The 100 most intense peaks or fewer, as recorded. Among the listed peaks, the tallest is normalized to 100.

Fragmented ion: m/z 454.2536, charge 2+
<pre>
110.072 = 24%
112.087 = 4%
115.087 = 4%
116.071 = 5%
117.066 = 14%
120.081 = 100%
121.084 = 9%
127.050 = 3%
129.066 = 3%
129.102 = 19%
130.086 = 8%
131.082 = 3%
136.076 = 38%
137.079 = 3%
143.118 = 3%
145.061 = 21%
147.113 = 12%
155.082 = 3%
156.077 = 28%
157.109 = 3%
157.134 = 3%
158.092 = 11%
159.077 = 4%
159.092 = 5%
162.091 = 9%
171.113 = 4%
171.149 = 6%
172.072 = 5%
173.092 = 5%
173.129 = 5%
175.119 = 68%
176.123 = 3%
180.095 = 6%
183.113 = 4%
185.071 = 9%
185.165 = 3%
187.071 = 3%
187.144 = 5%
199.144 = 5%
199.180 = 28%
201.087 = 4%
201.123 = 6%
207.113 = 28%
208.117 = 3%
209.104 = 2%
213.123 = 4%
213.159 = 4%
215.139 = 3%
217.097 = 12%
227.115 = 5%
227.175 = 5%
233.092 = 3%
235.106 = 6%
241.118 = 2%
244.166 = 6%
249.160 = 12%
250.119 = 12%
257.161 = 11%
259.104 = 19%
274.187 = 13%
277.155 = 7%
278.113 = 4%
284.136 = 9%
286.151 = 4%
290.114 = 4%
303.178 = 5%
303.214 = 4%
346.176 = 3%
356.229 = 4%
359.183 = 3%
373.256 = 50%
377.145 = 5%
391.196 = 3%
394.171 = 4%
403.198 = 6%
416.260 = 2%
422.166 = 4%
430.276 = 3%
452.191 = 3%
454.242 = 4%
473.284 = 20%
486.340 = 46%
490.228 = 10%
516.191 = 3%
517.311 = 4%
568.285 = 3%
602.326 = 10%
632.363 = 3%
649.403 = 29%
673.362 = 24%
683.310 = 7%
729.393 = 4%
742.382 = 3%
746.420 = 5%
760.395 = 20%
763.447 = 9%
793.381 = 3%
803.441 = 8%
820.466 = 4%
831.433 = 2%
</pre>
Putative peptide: SGNYIVVR
Confidence in the match: 0.99
Elemental formula: C40H66N12O12
Precursor mass error: +0.4 ppm
Cleavage: one end was not made by the enzyme
Order taken from the database: none
Peak identities: 175.12 [y1], 274.19 [y2], 373.26 [y3], 486.34 [y4], 649.40 [y5], 763.45 [y6], 820.47 [y7], 145.06 [b2], 259.10 [b3], 422.17 [b4], 157.11 [y1-18], 158.09 [y1-17], 257.16 [y2-17], 356.23 [y3-17], 746.42 [y6-17], 803.44 [y7-17], 127.05 [b2-18], 117.07 [a2], 394.17 [a4], 391.20 [internal-NYI], 112.09 [immonium R-17], 136.08 [immonium Y], 137.08 [immonium Y isotope], 176.12 [y1 isotope]

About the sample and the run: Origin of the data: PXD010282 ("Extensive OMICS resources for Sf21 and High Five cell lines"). The study covers Spodoptera frugiperda and Trichoplusia ni. The sample: strain: Sf21; material: cells; extract: tryptic peptides, high pH reversed-phase prefractionated; method: MaxQuant Andromeda peak list, HCD FTMS. The protein sample was treated with trypsin for digestion. Multiply charged fragments may be listed at their singly charged m/z, since the data were charge-deconvoluted.